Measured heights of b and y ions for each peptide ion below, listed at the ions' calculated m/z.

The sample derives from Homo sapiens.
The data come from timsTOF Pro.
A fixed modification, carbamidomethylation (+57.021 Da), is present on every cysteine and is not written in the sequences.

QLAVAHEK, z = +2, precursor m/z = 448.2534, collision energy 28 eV
276.155 30 y2
413.214 30 y3
484.251 21 y4
583.320 22 y5
654.357 100 y6
749.394 28 b7
767.441 60 y7

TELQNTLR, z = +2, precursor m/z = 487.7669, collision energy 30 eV
389.251 86 y3
503.294 100 y4
631.352 76 y5
744.436 79 y6
873.479 41 y7

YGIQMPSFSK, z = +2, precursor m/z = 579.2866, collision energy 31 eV
334.176 48 b3
565.298 41 y5
696.339 100 y6
824.397 40 y7
937.481 24 y8
994.503 43 y9

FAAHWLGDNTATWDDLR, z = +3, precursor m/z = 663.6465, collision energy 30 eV
288.203 37 y2
352.672 41 y5^2
392.200 34 b7^2
403.196 42 y6^2
403.230 48 y3
427.209 34 b4
506.735 40 b9^2
518.257 58 y4
557.259 24 b10^2
592.778 34 b11^2
613.288 76 b5
643.302 37 b12^2
704.336 96 y5
726.372 37 b6
783.394 19 b7
805.384 100 y6
876.421 61 y7
898.421 19 b8
1012.464 31 b9
1091.512 22 y9
1113.511 33 b10
1184.548 24 b11
1285.596 14 b12

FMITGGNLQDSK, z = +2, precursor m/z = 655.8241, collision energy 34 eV
279.116 100 b2
392.200 42 b3
477.230 81 y4
704.357 44 y6
761.379 44 y7
818.400 75 y8
919.448 70 y9
1032.532 53 y10